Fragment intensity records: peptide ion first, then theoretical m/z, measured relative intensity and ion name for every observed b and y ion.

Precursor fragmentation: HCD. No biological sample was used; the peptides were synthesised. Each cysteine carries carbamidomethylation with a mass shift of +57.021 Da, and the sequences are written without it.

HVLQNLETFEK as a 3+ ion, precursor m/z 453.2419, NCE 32
147.113 | 749 = y1
237.135 | 829 = b2
239.642 | 170 = b4(2+)
276.155 | 490 = y2
296.664 | 50 = b5(2+)
350.219 | 789 = b3
423.224 | 470 = y3
478.277 | 639 = b4
524.271 | 769 = y4
592.320 | 999 = b5
653.314 | 719 = y5
705.404 | 60 = b6
766.398 | 110 = y6
880.441 | 50 = y7

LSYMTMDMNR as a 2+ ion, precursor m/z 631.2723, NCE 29
175.119 | 80 = y1
201.123 | 180 = b2
289.162 | 20 = y2
364.187 | 150 = b3
384.162 | 20 = y6(2+)
420.202 | 160 = y3
535.229 | 180 = y4
666.270 | 370 = y5
767.317 | 999 = y6
898.358 | 589 = y7
1061.421 | 280 = y8
1148.453 | 210 = y9

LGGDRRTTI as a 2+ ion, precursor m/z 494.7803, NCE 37
132.102 | 30 = y1
171.113 | 50 = b2
233.150 | 20 = y2
323.703 | 190 = y5(2+)
328.185 | 40 = b6(2+)
378.709 | 20 = b7(2+)
429.233 | 50 = b8(2+)
438.238 | 999 = y8(2+)
490.298 | 20 = y4